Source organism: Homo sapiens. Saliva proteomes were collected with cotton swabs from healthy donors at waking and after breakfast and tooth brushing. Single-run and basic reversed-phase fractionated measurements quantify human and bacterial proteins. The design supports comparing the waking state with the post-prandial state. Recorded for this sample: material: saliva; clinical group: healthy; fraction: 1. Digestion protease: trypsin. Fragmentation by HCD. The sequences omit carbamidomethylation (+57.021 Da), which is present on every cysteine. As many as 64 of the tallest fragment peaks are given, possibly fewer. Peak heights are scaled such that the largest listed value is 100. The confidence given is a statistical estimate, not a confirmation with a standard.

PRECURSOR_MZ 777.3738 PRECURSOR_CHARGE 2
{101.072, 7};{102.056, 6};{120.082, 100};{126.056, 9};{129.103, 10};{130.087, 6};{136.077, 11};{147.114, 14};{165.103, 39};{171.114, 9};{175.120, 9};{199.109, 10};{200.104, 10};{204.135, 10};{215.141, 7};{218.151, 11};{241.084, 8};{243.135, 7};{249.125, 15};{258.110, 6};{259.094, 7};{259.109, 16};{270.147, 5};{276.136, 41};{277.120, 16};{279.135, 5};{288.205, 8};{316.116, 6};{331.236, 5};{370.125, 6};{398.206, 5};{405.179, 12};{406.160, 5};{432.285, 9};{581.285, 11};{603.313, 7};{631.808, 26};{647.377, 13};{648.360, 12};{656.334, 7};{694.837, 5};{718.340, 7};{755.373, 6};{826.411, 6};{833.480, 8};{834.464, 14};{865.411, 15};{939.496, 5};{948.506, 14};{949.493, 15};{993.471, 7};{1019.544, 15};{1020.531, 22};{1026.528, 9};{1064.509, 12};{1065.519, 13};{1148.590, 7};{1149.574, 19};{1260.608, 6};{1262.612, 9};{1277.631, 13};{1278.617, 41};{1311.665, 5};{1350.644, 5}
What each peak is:
| m/z | ion |
|---|---|
| 147.114 | y1 |
| 218.151 | y2 |
| 331.236 | y3 |
| 432.285 | y4 |
| 648.360 | y6 |
| 834.464 | y8 |
| 949.493 | y9 |
| 1020.531 | y10 |
| 1149.574 | y11 |
| 1278.617 | y12 |
| 276.136 | b2 |
| 405.179 | b3 |
| 129.103 | y1-H2O |
| 130.087 | y1-NH3 |
| 1260.608 | y12-H2O |
| 694.837 | y13-H2O^2 |
| 259.109 | b2-NH3 |
| 215.141 | int TL |
| 241.084 | int EE-H2O |
| 258.110 | int QE |
| 259.094 | int EE |
| 316.116 | int EAD |
| 101.072 | Imm-Q |
| 102.056 | Imm-E |
| 120.082 | Imm-F |
Possible identities:
  FQEEADSVSQ(+0.98)TLAK, probability 0.99
Modified residues: deamidation on Q10; Formula: C66H104N16O27; Monoisotopic mass: 1552.7257 Da; Mass error: +4.7 ppm; Explained intensity: 50%; Species: Homo sapiens; Order taken from the database: F1-Q2, S7-V8, S9-Q10